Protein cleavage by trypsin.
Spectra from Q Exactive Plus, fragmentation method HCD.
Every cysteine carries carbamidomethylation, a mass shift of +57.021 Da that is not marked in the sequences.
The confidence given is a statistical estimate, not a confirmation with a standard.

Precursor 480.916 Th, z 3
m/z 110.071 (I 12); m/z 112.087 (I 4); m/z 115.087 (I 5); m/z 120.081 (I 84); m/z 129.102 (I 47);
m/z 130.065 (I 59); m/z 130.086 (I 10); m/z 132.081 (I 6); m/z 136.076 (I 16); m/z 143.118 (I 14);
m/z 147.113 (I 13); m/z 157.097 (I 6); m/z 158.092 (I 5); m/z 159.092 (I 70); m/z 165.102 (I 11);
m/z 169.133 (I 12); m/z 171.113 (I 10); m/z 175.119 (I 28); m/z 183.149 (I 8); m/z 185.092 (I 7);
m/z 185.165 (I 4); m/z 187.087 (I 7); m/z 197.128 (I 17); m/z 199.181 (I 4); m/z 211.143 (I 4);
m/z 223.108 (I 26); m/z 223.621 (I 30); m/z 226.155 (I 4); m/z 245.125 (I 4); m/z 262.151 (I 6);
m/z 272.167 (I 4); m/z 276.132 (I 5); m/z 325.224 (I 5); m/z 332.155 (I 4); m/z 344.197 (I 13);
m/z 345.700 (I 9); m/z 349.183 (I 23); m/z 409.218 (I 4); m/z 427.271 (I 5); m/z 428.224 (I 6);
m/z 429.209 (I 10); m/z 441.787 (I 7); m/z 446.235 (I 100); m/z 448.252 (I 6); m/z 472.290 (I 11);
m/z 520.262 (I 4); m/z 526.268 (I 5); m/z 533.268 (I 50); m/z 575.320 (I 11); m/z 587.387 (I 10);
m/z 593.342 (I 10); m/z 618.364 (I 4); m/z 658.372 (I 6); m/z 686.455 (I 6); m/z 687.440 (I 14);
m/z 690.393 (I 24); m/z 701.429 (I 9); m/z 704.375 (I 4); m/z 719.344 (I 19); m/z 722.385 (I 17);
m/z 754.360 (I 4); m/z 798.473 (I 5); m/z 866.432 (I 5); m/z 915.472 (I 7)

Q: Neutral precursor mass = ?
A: From (m/z − 1.00728) × 3 we get 1439.726 Da.

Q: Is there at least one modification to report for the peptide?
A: No reportable modification.

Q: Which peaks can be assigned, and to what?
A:
175.12: y1
262.15: y2
349.18: y3
446.24: y4
223.62: y4^2
533.27: y5
719.34: y6
575.32: b5
722.39: b6
158.09: y1-NH3
245.13: y2-NH3
332.16: y3-NH3
428.22: y4-H2O
429.21: y4-NH3
704.38: b6-H2O
223.11: a2
157.10: SP-CO internal
169.13: PV-CO internal
185.09: SP internal
197.13: PV internal
226.16: KP internal
325.22: KPV internal
344.20: PVF internal
472.29: KPVF internal
112.09: imm. R-NH3
120.08: imm. F
136.08: imm. Y
159.09: imm. W

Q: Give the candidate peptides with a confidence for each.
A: SYKPVFWSPSSR (0.99)

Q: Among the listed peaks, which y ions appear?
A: y1, y2, y3, y4, y5 and y6.

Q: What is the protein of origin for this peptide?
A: Isoleucine--tRNA ligase, mitochondrial (IARS2, Q9NSE4), residues 239 to 250.

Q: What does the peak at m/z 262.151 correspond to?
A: Peak m/z 262.151 -> y2: the last 2 residues (SR), charge 1+.

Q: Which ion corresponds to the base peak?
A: At m/z 446.235 the ion is y4, which denotes the last 4 residues (PSSR), charge 1+.